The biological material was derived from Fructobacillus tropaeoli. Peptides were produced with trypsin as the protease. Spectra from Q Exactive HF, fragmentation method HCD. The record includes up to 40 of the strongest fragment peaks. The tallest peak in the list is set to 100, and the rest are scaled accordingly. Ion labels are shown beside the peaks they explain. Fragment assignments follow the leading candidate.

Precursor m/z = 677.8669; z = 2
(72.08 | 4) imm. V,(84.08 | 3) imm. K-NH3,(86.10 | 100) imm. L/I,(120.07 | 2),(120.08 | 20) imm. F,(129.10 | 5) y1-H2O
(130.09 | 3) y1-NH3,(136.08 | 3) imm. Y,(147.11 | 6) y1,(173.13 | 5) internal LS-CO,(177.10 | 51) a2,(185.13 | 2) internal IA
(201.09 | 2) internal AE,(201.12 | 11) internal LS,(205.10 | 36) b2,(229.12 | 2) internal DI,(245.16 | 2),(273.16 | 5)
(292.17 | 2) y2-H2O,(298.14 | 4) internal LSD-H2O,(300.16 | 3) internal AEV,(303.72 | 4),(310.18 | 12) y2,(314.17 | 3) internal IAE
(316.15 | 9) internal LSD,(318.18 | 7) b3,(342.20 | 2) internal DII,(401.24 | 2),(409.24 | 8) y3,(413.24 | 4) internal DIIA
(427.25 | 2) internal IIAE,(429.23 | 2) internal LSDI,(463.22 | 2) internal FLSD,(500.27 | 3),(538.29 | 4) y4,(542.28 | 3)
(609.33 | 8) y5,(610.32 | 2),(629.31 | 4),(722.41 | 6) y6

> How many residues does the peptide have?
It contains 12 residues.

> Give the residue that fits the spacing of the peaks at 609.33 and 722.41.
It works out to 113.08, which fits leucine or isoleucine (L/I) (residue mass 113.08).

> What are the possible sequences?
GFLSDIIAEVYK (prob. 0.99)

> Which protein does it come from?
DNA-directed RNA polymerase subunit beta' (rpoC, A0A3F3H2A3), residues 619 to 630.